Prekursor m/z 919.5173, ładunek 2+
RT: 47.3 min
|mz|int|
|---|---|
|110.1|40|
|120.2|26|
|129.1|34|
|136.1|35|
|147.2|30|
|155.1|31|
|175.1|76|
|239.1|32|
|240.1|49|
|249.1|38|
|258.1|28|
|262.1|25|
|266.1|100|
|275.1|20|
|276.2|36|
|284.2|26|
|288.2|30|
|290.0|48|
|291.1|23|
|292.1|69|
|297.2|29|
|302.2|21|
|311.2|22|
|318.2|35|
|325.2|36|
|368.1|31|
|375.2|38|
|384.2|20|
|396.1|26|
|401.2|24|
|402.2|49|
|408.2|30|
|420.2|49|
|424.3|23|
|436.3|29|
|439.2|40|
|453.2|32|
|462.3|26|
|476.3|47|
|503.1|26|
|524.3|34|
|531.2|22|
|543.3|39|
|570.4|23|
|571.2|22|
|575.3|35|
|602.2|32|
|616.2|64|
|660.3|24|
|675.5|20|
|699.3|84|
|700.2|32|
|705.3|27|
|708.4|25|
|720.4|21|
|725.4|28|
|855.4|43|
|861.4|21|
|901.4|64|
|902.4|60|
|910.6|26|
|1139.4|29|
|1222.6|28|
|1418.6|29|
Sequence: (+26.02)-HQKPVPALNQPGGIVEK
Certainty: 30%
Peak assignments: y7+ 699.3; b2+ 292.1; b5+ 616.2; b3-H2O+ 402.2; b3+ 420.2; imm. H 110.1; y3+ 375.2; y2+ 276.2; a1+ 136.1; y1-H2O+ 129.1; y7+ isotope 700.2; y6+ 602.2; y1+ 147.2; y12+ 1222.6; y2-H2O+ 258.1; precursor-H2O++ 910.6; y9-H2O++ 462.3; b10++ 570.4; b2-NH3+ 275.1

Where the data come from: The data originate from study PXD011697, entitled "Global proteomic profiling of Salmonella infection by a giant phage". Taxon: Salmonella phage SPN3US. Recorded for this sample: material: cells; medium: M9CA medium with glucose. The proteins were cleaved with trypsin. The instrument in this experiment was Orbitrap Fusion Lumos. Fragment tolerance: 0.5 m/z.